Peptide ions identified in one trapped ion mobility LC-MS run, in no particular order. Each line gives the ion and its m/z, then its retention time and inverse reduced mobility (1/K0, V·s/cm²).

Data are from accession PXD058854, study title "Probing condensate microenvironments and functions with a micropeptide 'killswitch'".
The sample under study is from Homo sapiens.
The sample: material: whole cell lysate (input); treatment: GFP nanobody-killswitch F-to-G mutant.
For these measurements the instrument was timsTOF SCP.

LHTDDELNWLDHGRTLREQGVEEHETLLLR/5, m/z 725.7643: 40.0 min, 1/K0 0.966
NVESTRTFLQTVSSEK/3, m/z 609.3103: 32.3 min, 1/K0 0.845
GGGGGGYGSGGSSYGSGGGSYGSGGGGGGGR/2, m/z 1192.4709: 14.4 min, 1/K0 1.171
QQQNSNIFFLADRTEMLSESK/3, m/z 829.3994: 45.5 min, 1/K0 1.025
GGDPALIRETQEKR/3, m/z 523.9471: 16.0 min, 1/K0 0.800
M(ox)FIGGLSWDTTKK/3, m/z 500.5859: 40.6 min, 1/K0 0.799
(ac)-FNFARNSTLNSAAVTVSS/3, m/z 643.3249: 43.4 min, 1/K0 0.911
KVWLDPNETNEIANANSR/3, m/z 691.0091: 31.7 min, 1/K0 0.939
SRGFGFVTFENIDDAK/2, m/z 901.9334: 42.8 min, 1/K0 1.116
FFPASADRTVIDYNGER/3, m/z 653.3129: 34.0 min, 1/K0 0.909
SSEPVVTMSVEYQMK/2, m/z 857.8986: 36.8 min, 1/K0 1.098
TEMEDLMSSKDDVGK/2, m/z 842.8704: 27.2 min, 1/K0 1.082
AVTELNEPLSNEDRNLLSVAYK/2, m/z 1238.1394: 42.6 min, 1/K0 1.330
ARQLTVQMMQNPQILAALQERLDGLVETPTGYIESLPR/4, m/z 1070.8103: 62.1 min, 1/K0 1.051
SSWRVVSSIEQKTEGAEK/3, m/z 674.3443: 29.1 min, 1/K0 0.917
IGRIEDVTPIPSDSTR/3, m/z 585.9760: 29.8 min, 1/K0 0.838
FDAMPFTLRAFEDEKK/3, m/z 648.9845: 44.1 min, 1/K0 0.903
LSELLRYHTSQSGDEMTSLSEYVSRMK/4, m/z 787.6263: 42.6 min, 1/K0 1.020
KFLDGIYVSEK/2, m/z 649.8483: 32.2 min, 1/K0 0.981
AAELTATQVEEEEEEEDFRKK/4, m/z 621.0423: 27.3 min, 1/K0 0.829
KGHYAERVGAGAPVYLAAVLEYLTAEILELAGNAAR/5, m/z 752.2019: 65.3 min, 1/K0 1.033
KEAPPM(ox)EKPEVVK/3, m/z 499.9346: 16.2 min, 1/K0 0.881
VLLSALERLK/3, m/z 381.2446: 38.6 min, 1/K0 0.731
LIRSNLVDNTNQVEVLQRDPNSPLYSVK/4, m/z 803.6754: 39.7 min, 1/K0 0.991
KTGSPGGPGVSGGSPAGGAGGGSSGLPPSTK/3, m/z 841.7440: 19.0 min, 1/K0 0.937
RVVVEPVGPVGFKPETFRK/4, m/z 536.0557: 32.6 min, 1/K0 0.841
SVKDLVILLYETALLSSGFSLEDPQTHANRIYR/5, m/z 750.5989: 63.6 min, 1/K0 0.976
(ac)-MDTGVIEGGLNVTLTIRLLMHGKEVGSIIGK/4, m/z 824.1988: 62.5 min, 1/K0 1.005
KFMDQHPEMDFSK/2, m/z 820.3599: 25.8 min, 1/K0 1.034
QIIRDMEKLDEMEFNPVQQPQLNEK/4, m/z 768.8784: 42.7 min, 1/K0 0.938
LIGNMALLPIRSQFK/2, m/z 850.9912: 46.4 min, 1/K0 1.166
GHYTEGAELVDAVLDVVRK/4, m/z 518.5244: 53.9 min, 1/K0 0.806
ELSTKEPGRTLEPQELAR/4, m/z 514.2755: 25.1 min, 1/K0 0.852
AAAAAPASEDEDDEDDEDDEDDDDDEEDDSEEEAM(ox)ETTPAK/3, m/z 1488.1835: 24.2 min, 1/K0 1.187
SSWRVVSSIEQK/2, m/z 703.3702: 27.0 min, 1/K0 1.022
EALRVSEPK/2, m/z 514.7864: 15.5 min, 1/K0 0.870
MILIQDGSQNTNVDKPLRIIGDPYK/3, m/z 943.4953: 42.3 min, 1/K0 1.057
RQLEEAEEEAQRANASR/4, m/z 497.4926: 16.8 min, 1/K0 0.805
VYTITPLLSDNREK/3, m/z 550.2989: 35.8 min, 1/K0 0.866
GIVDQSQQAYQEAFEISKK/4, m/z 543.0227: 39.3 min, 1/K0 0.806
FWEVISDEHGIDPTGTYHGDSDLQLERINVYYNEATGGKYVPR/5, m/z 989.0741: 48.2 min, 1/K0 1.173
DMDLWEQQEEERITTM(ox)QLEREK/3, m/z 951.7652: 41.1 min, 1/K0 1.109
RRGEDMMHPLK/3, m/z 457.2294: 14.8 min, 1/K0 0.768
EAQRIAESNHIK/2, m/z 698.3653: 11.5 min, 1/K0 0.992
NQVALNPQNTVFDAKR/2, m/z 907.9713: 30.4 min, 1/K0 1.149